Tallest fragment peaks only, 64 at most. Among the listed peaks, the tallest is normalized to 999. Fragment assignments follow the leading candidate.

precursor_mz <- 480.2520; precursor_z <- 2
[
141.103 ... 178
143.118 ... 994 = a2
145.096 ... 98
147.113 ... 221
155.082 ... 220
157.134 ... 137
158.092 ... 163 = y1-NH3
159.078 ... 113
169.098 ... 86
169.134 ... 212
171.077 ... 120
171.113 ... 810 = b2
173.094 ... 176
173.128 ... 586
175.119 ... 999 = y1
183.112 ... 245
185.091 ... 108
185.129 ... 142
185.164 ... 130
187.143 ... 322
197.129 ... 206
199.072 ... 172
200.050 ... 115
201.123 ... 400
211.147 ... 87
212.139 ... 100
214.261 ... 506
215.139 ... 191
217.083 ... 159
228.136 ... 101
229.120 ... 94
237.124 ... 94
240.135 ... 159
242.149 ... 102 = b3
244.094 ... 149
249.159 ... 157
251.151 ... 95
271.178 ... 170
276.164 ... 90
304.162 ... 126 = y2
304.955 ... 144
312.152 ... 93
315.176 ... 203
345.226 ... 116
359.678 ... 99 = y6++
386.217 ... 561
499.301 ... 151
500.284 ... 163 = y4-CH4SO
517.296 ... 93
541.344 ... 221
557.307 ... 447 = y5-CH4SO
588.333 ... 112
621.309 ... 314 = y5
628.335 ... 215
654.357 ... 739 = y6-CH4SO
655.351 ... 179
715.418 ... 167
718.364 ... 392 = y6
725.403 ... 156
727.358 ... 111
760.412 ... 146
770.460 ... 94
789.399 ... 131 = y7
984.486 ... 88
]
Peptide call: GLAPGM(+15.99)LER
Confidence: near certain, 98%
Modified residues: oxidation on M6; Elemental formula: C40H70N12O13S; Calculated monoisotopic mass: 958.4906 Da; Share of listed intensity explained: 38%; Cleavages seen: 5 of 8; Protein match: Fatty acyl-CoA reductase Rv0547c (Rv0547c, O06413); Protein positions: 160-168; Observed mass: 958.489 Da

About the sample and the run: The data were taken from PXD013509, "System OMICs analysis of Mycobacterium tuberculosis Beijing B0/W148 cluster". The sample material stems from Mycobacterium tuberculosis. Sample details: material: cells; medium: Middlebrook 7H9 with OADC; extract: whole-cell lysate, in-gel trypsin digest. enzyme=trypsin. Instrument used: Q Exactive.